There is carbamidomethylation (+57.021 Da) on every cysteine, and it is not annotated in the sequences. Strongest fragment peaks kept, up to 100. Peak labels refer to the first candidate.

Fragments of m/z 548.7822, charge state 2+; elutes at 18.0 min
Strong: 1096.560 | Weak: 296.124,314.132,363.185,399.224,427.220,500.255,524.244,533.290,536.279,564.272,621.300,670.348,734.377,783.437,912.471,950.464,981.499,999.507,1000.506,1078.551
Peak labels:
296.124  b(3)-18
314.132  b(3)
363.185  y(3)
399.224  a(4)
427.220  b(4)
500.255  y(9)(2+)
533.290  y(5)
536.279  a(5)
564.272  b(5)
621.300  b(6)
670.348  y(6)
734.377  b(7)
783.437  y(7)
912.471  y(8)
950.464  b(9)
981.499  y(9)-18
999.507  y(9)
1000.506  y(9)+i
1096.560  precursor
First choice: PSELHGLTDK, secure
Error: -5.6 ppm; Explained intensity: 94%; Organism: Akkermansia muciniphila; Residues the ladder does not order: T8-D9

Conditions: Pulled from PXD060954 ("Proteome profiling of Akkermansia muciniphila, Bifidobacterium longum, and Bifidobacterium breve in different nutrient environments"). Sample origin: Akkermansia muciniphila ATCC BAA-835. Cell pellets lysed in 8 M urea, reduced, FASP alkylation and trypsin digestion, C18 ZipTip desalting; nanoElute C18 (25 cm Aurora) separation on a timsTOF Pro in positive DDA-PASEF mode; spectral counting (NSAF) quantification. Experimental condition: strain: ATCC BAA-835; treatment: monoculture; medium: BHI base medium; material: cell pellet; time: 24 h. The protease used was trypsin. MS instrument: timsTOF Pro.